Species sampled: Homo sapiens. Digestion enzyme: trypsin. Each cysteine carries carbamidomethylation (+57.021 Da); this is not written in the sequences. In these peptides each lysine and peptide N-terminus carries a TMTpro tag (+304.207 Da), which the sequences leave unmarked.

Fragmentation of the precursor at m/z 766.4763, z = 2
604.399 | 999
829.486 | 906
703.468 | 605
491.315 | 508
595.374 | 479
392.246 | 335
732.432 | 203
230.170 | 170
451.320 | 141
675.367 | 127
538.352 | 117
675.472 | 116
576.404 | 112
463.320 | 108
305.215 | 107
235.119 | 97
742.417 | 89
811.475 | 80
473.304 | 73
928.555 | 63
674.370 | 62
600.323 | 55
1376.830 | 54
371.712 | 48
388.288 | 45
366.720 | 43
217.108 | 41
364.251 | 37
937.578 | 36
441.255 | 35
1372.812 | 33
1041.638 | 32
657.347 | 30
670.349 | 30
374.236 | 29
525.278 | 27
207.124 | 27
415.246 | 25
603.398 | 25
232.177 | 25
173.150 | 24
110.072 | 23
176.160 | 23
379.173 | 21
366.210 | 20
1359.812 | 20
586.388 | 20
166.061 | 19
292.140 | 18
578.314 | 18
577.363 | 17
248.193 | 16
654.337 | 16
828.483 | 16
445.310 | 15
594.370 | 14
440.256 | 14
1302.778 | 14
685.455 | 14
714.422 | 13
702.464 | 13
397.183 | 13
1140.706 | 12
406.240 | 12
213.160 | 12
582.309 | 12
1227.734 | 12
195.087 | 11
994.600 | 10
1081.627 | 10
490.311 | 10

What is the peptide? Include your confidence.
SVLVPHGSK
Chance of being right: 0.99

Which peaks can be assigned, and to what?
imm. H	110.072
int. HG	195.087
int. PH-CO	207.124
int. VL	213.160
int. PH	235.119
int. PHG	292.140
tag ion	305.215
a1+	364.251
y4++	366.720
int. PHGS	379.173
b1+	392.246
y5-H2O++	406.240
y5++	415.246
y1+	451.320
a2+	463.320
b2-H2O+	473.304
b2+	491.315
y2+	538.352
a3+	576.404
y3-H2O+	577.363
b3-H2O+	586.388
y3+	595.374
b3+	604.399
a4+	675.472
b4-H2O+	685.455
b4+	703.468
y4-H2O+	714.422
y4+	732.432
y5-H2O+	811.475
y5+	829.486
y6+	928.555
b6+	937.578
b7+	994.600
y7+	1041.638
b8+	1081.627
y8+	1140.706

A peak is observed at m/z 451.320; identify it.
m/z 451.320, ion y1+, the last residue (K), charge 1+.

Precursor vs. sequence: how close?
From the calculated m/z, 766.4762, an error of +0.1 ppm follows.

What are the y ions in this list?
y1, y2, y3, y4, y5, y6, y7 and y8.

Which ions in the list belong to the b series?
b1, b2, b3, b4, b6, b7 and b8.